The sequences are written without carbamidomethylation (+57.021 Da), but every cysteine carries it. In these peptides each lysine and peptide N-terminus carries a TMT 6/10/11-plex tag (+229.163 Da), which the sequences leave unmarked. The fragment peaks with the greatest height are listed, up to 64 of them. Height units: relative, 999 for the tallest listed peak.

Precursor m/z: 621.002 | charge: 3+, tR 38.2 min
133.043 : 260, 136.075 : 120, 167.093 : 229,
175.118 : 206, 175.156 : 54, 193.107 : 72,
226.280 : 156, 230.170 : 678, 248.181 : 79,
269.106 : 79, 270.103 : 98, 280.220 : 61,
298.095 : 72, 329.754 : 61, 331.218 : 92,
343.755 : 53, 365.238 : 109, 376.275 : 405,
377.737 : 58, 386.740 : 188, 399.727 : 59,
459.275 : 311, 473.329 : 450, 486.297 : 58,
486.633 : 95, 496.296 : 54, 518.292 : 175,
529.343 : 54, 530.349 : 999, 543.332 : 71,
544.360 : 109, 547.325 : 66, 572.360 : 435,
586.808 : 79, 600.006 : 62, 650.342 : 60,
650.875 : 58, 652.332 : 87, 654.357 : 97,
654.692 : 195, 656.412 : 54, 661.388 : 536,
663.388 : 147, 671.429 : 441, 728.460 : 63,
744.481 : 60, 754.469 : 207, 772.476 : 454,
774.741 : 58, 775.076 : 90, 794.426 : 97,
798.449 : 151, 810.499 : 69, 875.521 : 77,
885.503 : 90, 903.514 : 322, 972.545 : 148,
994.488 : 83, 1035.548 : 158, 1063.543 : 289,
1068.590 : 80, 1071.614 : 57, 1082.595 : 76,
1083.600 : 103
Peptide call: TQLVTMCHMGPK
Assignment confidence: 99%
Not ruled out: none in contention
Modified residues: only the fixed ones
Chemical formula: C74[13C]8H139N19[15N]2O21S3
Share of listed intensity explained: 64%
Bond coverage: 11 of 11
Protein: Transcription elongation factor SPT6 (SUPT6H, Q7KZ85)
Location: 1015-1026
Taxon: Homo sapiens
Precursor neutral mass: 1859.984 Da
Order not shown by the fragments: none
Interpreted peaks: y1 = 376.28 | y2 = 473.33 | y3 = 530.35 | y4 = 661.39 | y5 = 798.45 | y5²⁺ = 399.73 | b1 = 331.22 | b2 = 459.28 | b3 = 572.36 | b4 = 671.43 | b5 = 772.48 | b6 = 903.51 | b7 = 1063.54 | b5-H2O = 754.47 | b6-H2O = 885.50 | a3 = 544.36 | a5 = 744.48 | a6 = 875.52 | a7 = 1035.55 | internal-HM = 269.11 | internal-CH-CO = 270.10 | internal-CH = 298.10 | C(cam) immonium = 133.04 | intact tag = 230.17

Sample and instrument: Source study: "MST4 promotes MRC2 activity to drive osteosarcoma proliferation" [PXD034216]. The origin of the sample is Homo sapiens. Proteins were digested with trypsin. Note that the data were acquired on Orbitrap Fusion with HCD fragmentation.